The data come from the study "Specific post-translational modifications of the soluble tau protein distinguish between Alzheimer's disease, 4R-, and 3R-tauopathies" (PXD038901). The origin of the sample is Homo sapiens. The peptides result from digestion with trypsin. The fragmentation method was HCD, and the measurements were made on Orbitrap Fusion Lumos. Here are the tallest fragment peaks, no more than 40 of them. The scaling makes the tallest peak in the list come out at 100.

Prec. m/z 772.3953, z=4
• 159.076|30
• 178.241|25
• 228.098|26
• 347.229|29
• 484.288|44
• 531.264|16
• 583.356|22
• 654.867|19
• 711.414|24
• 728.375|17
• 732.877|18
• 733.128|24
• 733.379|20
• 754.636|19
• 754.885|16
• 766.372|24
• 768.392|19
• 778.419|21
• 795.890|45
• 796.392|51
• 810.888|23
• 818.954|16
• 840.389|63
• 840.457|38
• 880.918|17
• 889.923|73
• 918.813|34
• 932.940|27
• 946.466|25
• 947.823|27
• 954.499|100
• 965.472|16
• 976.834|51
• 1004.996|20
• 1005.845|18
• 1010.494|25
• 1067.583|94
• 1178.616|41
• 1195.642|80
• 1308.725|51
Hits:
1) ASSSGSASKSDKDLETQVIQLNEQVHSLK (99%)
Modifications: none; Elemental formula: C128H216N38O50; Error: -0.2 ppm; Explained intensity: 77%; Cleavages seen: 15 of 28; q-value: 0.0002; Protein match: Microtubule-associated protein RP/EB family member 2 (MAPRE2, Q15555); Protein positions: 227-255; Taxon: Homo sapiens; Measured neutral mass: 3085.552 Da
Interpreted peaks: 159.076 (b2) | 228.098 (b3-H2O) | 347.229 (y3) | 484.288 (y4) | 583.356 (y5) | 654.867 (y11++) | 711.414 (y6) | 732.877 (y27++++) | 733.128 (y27++++ isotope) | 733.379 (y27++++ 2nd isotope) | 754.636 (y28++++) | 754.885 (y28++++ isotope) | 818.954 (y14++) | 840.389 (b17++) | 840.457 (y7) | 880.918 (b18-H2O++) | 889.923 (b18++) | 918.813 (y25+++) | 946.466 (b19++) | 947.823 (y26+++) | 954.499 (y8) | 976.834 (y27+++) | 1005.845 (y28+++) | 1010.494 (b20++) | 1067.583 (y9) | 1178.616 (y10-NH3) | 1195.642 (y10) | 1308.725 (y11)